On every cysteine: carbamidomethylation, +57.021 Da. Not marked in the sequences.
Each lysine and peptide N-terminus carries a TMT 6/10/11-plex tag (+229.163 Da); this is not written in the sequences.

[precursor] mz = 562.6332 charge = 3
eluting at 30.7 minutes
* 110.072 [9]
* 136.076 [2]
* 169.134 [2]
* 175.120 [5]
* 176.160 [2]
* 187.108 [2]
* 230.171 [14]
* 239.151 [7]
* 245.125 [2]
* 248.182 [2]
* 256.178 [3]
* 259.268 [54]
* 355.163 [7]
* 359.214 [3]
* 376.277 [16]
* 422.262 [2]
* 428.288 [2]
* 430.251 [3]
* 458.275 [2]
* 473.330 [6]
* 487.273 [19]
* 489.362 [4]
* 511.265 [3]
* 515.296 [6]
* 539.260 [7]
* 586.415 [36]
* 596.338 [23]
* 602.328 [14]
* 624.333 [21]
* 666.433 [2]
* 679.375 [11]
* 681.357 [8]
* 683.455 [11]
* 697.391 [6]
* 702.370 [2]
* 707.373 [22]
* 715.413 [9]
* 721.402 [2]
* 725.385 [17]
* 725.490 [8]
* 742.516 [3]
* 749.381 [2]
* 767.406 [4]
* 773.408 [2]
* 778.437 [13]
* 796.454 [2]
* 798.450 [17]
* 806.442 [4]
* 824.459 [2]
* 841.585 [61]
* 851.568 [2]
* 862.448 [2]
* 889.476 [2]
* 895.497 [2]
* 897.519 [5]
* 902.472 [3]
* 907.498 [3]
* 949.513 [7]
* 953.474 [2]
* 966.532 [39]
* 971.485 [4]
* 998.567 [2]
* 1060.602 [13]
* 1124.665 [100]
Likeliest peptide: EAGHTVM[Oxidation]ISGPVSR (confident, 99%)
Modified residues: oxidation on M7
Precursor mass error: +0.5 ppm
Matched intensity: 30%
Backbone bonds with an ion: 11 of 13
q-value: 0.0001
Protein: Spore protein YkvP (ykvP, O31681)
Organism: Bacillus subtilis
Order not shown by the fragments: P11-S13
Assignments:
ion	m/z
H immonium	110.07
y(1)+	175.12
tag ion	230.17
y(2)-NH3+	245.13
b(1)+	359.21
b(2)+	430.25
y(4)+	458.28
b(3)+	487.27
y(5)+	515.30
a(4)+	596.34
y(6)+	602.33
b(4)+	624.33
b(5)-H2O+	707.37
y(7)+	715.41
b(5)+	725.39
y(8)-CH4SO+	798.45
b(6)-H2O+	806.44
y(8)+	862.45
y(9)-CH4SO+	897.52
b(7)-H2O+	953.47
b(7)+	971.49
y(10)-CH4SO+	998.57

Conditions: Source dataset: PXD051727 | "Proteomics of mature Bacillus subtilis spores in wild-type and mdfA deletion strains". The sample was taken from Bacillus subtilis PY79. The sample: strain: PY79; material: mature spores; extract: high pH reversed-phase peptide fraction; fraction: 3. The sample was digested using trypsin. Instrument: Orbitrap Fusion.